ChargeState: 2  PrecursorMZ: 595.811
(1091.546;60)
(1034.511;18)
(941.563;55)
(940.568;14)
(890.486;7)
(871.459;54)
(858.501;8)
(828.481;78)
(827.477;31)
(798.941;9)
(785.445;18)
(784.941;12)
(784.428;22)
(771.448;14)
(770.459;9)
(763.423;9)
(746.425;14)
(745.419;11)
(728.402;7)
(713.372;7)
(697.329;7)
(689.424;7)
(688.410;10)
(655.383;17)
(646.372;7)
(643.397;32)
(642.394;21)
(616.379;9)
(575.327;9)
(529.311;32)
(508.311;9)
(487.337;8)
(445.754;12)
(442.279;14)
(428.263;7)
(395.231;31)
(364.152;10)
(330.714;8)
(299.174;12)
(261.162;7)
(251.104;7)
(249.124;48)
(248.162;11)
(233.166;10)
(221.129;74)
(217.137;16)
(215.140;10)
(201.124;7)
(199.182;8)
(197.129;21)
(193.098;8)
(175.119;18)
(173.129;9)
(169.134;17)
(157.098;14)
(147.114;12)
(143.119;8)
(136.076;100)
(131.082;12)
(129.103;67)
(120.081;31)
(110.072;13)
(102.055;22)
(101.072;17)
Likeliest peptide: VGYSEFIFTK
Est. probability: 0.99
Formula: C58H83N11O16
Calculated mass: 1189.6019 Da
Bonds covered: 9 of 9
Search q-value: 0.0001
Protein match: Flagellar biosynthesis protein FlhF (SAMN02745219_01568, A0A1M6FVQ5)
Residues: 359-368
Residues the ladder does not order: none
Annotated peaks:
102.055  imm(E)
120.081  imm(F)
129.103  a2
136.076  imm(Y)
147.114  y1
157.098  b2
248.162  y2
364.152  internal SEF
395.231  y3
508.311  y4
655.383  y5
784.428  y6
871.459  y7
1034.511  y8
1091.546  y9
Apparently also in the isolation window: TFLGQISPLGR (2+, m/z 594.85): y1 175.119, b2 249.124, y4 442.279, y5 529.311, y6 642.394, y7 770.459, y8 827.477, y9 940.568

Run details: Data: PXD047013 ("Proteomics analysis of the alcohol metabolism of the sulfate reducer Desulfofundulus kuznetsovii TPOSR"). Sample from Desulfofundulus sp. TPOSR. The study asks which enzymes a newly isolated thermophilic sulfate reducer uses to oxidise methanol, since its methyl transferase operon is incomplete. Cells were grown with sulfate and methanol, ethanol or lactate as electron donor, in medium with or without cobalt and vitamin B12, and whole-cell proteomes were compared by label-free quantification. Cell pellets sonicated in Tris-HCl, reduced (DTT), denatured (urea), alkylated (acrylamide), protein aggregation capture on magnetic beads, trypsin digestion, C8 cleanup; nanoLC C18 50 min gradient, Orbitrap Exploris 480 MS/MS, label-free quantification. The sample: strain: TPOSR (DSM 110707); genome: GCF_011393055.1; material: cells; treatment: lactate (20 mM) as electron donor; time: mid-exponential phase. The peptides result from digestion with trypsin. Data were collected with HCD fragmentation on Orbitrap Exploris 480.